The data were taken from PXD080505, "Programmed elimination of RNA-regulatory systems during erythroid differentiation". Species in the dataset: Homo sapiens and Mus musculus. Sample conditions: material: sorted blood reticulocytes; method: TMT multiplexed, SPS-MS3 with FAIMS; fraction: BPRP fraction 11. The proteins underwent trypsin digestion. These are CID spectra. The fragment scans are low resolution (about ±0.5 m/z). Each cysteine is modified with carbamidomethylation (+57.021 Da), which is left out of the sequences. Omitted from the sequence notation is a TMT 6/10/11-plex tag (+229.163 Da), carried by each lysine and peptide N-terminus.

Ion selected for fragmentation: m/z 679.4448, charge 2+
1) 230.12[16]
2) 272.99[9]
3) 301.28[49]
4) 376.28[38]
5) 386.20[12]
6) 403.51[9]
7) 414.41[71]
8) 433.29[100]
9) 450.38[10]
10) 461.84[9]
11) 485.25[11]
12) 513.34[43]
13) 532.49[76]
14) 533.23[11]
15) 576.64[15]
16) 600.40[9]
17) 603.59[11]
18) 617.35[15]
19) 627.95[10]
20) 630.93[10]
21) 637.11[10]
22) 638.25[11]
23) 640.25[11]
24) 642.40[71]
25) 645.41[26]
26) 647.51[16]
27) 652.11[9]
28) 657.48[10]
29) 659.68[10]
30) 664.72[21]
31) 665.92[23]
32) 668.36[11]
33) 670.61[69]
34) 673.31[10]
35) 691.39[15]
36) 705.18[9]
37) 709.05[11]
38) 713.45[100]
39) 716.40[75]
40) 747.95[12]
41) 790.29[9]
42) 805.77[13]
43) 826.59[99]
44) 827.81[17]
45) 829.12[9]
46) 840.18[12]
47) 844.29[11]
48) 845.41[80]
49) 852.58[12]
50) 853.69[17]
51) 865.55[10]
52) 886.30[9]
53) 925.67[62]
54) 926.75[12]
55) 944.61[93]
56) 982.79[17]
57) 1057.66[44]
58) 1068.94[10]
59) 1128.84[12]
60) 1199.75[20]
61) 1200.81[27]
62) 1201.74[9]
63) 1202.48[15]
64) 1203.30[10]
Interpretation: AIVEALVGK
Assignment confidence: 0.99
Lower-ranked matches: none close
Calculated monoisotopic mass: 1356.8746 Da
Error: +0.3 ppm
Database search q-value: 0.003
Protein match: Parkinson disease protein 7 homolog (Park7, Q99LX0)
Position in protein: 167-175
Species: Mus musculus
Termini: one end was not made by the enzyme
Explained peaks:
301.28	b1
376.28	y1
386.20	a2
414.41	b2
433.29	y2
485.25	a3
513.34	b3
532.49	y3
642.40	b4
645.41	y4
670.61	prec-H2O++
713.45	b5
716.40	y5
826.59	b6
845.41	y6
925.67	b7
926.75	b7 iso1
944.61	y7
982.79	b8
1057.66	y8